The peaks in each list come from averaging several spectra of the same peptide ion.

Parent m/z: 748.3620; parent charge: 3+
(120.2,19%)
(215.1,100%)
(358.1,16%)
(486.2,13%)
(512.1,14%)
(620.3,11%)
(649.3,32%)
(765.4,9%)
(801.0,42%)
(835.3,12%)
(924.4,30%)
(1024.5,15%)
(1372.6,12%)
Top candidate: EIESALEVDPHVFEKDEEK
Estimated confidence: low, 60%
Ions assigned: 215.1 -> a2, 801.0 -> y13(2+), 924.4 -> y7, 120.2 -> Imm-F, 512.1 -> b5-H2O or y8(2+), 1372.6 -> y11, 620.3 -> y10-H2O(2+)

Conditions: Species sampled: Zea mays. Precursor fragmentation: HCD. Fragment masses are of low resolution, good to about 0.5 m/z.